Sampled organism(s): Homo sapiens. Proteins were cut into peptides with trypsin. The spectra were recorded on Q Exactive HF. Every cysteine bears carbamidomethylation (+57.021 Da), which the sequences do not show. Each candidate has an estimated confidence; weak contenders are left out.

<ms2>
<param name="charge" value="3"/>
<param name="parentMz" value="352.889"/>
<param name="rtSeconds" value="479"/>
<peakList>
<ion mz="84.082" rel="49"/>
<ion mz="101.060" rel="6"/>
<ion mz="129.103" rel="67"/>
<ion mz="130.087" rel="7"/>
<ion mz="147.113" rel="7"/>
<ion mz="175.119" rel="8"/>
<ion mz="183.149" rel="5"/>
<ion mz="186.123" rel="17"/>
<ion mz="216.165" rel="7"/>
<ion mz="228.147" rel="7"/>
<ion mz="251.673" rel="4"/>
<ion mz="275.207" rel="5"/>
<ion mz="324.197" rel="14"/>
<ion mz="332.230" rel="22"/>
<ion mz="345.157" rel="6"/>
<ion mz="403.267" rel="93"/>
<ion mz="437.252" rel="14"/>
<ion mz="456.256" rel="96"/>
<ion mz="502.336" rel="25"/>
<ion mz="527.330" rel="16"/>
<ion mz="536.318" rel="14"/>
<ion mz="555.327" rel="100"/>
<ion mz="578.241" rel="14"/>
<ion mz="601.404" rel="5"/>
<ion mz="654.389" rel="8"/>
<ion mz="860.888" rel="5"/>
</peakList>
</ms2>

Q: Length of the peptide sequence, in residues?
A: Peptide length = 10 residues.

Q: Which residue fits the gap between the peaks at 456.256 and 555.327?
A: Measured gap 99.071 versus residue mass 99.068: a match to valine (V).

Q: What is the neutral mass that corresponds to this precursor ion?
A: It is 1055.645 Da, since (m/z − 1.00728) × 3 gives that value.

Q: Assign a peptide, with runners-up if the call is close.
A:
1) ARVQ(deam)VVAGKK | 0.98

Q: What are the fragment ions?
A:
| m/z | ion |
|---|---|
| 147.113 | y1 |
| 275.207 | y2 |
| 332.230 | y3 |
| 403.267 | y4 |
| 502.336 | y5 |
| 251.673 | y5^2 |
| 601.404 | y6 |
| 228.147 | b2 |
| 456.256 | b4 |
| 555.327 | b5 |
| 654.389 | b6 |
| 129.103 | y1-H2O |
| 130.087 | y1-NH3 |
| 527.330 | a5 |
| 186.123 | internal GK |
| 84.082 | immonium K-NH3 |

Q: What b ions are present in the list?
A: b2, b4, b5 and b6.

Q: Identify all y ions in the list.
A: y1, y2, y3, y4, y5 and y6.

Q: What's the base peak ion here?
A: What appears at m/z 555.327 is b5, namely the first 5 residues (ARVQV), charge 1+.

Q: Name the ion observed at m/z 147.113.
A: That peak, m/z 147.113, is y1: the last residue (K), charge 1+.